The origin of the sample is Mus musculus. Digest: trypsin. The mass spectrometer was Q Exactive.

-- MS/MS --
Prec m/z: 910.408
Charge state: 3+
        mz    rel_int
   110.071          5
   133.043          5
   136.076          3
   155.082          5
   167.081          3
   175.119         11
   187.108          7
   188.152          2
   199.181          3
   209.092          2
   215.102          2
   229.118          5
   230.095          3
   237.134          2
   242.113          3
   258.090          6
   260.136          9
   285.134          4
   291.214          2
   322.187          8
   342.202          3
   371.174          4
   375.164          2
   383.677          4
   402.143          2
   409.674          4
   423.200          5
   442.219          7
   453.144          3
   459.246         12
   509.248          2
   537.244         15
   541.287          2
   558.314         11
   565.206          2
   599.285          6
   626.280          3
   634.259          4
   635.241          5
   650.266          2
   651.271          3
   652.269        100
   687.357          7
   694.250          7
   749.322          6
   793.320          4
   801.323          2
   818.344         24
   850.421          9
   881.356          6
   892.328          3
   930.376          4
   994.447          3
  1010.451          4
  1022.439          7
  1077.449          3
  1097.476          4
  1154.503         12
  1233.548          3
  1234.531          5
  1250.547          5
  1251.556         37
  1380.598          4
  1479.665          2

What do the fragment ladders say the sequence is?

Neutral precursor mass: 2728.202 Da, from m/z 910.408 at charge 3+.

Here is the y series, read from the C-terminus and starting from water plus a proton (19.018):
y1 175.119: +156.101 = R
y2 322.187: +147.068 = F
y3 459.246: +137.059 = H
y4 558.314: +99.068 = V
y5 687.357: +129.043 = E
y6 850.421: +163.064 = Y
y7 1010.451: +160.030 = C(+57.02)
y8 1097.476: +87.025 = S
y9 1154.503: +57.027 = G
y10 1251.556: +97.053 = P
y11 1380.598: +129.042 = E
y12 1479.665: +99.067 = V
Last y ion to whole peptide (MH+): 1249.54 = a gap, left open

b series (read from the N-terminus; start 1.007, a proton):
b1 260.136: +259.129 = D with the terminal +144.10
b2 423.200: +163.064 = Y
b3 537.244: +114.044 = N
b4 652.269: +115.025 = D
b5 749.322: +97.053 = P
b7 1022.439: +273.117 = tentatively C(+57.02) + L/I, or S + W, order unknown
b9 1250.547: +228.108 = tentatively D + L/I, or E + V, or M + P, order unknown

That gives (+144.10)-DYNDP<gap 273.117><gap 228.108>VEPGSC(+57.02)YEVHFR; these steps do not settle the rest.

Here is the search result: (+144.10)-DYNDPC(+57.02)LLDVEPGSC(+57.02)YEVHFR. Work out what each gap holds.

273.117: C(+57.02)L, 273.115 by calculation
228.108: LD, 228.111 by calculation
Peptide mass: 2728.202 Da (calculated).

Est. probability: 99%
Identified fragments: Imm-H 110.071 | Imm-C(cam) 133.043 | Imm-Y 136.076 | internal-PG 155.082 | y1+ 175.119 | internal-DV-CO 187.108 | internal-DV 215.102 | internal-LD 229.118 | internal-PC(+57.02)-CO 230.095 | internal-VH 237.134 | internal-PGS 242.113 | internal-PC(+57.02) 258.090 | b1+ 260.136 | internal-HF 285.134 | y2+ 322.187 | internal-LLD 342.202 | internal-PC(+57.02)L 371.174 | internal-PGSC(+57.02) 402.143 | b2+ 423.200 | y3-NH3+ 442.219 | internal-C(+57.02)YE 453.144 | y3+ 459.246 | a3+ 509.248 | b3+ 537.244 | y4-NH3+ 541.287 | y4+ 558.314 | internal-PGSC(+57.02)Y 565.206 | internal-PC(+57.02)LLD 599.285 | y10++ 626.280 | b4-H2O+ 634.259 | b4-NH3+ 635.241 | b4+ 652.269 | y5+ 687.357 | internal-PGSC(+57.02)YE 694.250 | b5+ 749.322 | y6+ 850.421 | b6-NH3+ 892.328 | a7+ 994.447 | y7+ 1010.451 | b7+ 1022.439 | y8+ 1097.476 | y9+ 1154.503 | y10-H2O+ 1233.548 | y10-NH3+ 1234.531 | b9+ 1250.547 | y10+ 1251.556 | y11+ 1380.598 | y12+ 1479.665